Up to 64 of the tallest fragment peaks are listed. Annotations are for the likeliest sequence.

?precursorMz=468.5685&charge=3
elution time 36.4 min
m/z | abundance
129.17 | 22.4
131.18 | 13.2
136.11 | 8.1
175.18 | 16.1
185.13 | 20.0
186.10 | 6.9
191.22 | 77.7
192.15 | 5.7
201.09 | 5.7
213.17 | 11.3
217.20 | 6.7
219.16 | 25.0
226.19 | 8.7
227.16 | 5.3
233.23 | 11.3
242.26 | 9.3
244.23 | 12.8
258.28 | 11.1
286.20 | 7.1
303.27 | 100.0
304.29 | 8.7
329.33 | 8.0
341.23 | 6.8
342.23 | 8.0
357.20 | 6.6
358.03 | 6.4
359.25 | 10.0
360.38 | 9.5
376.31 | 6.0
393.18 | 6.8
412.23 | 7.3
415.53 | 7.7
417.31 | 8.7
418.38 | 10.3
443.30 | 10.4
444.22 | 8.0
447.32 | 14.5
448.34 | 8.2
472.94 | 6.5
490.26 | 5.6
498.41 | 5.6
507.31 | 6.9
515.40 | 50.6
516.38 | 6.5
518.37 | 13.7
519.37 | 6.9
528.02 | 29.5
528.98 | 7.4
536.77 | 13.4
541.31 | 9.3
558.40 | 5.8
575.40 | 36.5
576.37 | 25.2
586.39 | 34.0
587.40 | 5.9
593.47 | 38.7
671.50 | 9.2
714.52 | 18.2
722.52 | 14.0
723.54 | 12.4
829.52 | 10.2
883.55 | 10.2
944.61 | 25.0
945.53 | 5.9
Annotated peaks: 175.18 y(1), 303.27 y(2), 418.38 y(3), 515.40 y(4), 258.28 y(4)^2, 586.39 y(5), 714.52 y(6), 829.52 y(7), 415.53 y(7)^2, 944.61 y(8), 472.94 y(8)^2, 536.77 y(9)^2, 593.47 y(10)^2, 219.16 b(2), 575.40 b(5), 286.20 y(2)-17, 498.41 y(4)-17, 528.02 y(9)-18^2, 443.30 b(4)-17, 558.40 b(5)-17, 191.22 a(2), 516.38 y(4) 13C, 587.40 y(5) 13C, 945.53 y(8) 13C
Putative IDs:
#1 AFLQDDKAPDQR | 99%
Elemental formula: C60H94N18O21 | Calculated mass: 1402.6841 Da | Precursor mass error: -0.3 ppm | Bond coverage: 10 of 11 | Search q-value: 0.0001 | Species: Deinococcus radiodurans | Residues whose order the peaks leave open: A1-F2

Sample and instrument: Proteolytic enzyme: trypsin. The fragments were produced by HCD. Fragment tolerance: 0.5 m/z.